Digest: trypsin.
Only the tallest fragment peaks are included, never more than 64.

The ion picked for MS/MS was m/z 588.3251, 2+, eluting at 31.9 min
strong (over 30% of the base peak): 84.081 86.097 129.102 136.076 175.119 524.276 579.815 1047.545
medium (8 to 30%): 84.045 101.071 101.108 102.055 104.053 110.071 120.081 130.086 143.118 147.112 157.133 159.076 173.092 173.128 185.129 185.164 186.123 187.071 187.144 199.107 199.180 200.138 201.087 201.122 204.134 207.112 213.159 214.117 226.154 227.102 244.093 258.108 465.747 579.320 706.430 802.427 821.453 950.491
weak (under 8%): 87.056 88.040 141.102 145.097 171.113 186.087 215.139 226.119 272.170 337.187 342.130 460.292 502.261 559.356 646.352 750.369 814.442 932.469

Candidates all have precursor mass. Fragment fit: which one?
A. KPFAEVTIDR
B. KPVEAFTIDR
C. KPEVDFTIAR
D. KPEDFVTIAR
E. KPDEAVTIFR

Answer D: KPEDFVTIAR.

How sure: very high, 99%
Explained peaks: imm(K-NH3) (84.081) | imm(L/I) (86.097) | y9 (1047.545) | p-NH3^2 (579.815) | y1 (175.119) | y9^2 (524.276) | y8 (950.491) | p-H2O^2 (579.320) | y7 (821.453) | imm(F) (120.081) | b2 (226.154) | y6 (706.430) | imm(E-H2O) (84.045) | imm(E) (102.055) | a1 (101.108) | b8^2 (465.747) | b3-H2O (337.187) | y4 (460.292) | y5 (559.356) | PED internal (342.130) | imm(D) (88.040)